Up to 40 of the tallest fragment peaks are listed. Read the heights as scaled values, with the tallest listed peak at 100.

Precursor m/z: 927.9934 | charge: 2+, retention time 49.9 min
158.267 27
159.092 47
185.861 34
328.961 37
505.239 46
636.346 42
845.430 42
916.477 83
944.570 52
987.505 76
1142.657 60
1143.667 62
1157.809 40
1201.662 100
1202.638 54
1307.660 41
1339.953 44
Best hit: [Gln->pyro-Glu]-QQLSTITLAAIAEEDLR - 90%
Mods: cyclisation to pyroglutamate on the N-terminus; Chemical formula: C80H135N21O29; Precursor mass error: -0.7 ppm; Matched intensity: 39%; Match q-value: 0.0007; Source protein: HTH-type transcriptional regulator IscR (iscR, A0A0D8FUL1); Position in protein: 123-139; Organism: Ferrimicrobium acidiphilum; Order not fixed by the main ion series: Q1-I6, T7-L8, I11-R17
Explained peaks: y11 1201.662, y8 916.477, y9 987.505, b6-H2O 636.346, y7 845.430

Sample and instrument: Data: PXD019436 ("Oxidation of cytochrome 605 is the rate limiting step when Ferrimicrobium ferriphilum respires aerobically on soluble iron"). Sample source (organism): Ferrimicrobium acidiphilum DSM 19497. Recorded for this sample: strain: DSM 19497; material: cells. The peptides result from digestion with trypsin. Instrument: Orbitrap Fusion (fragmentation by HCD).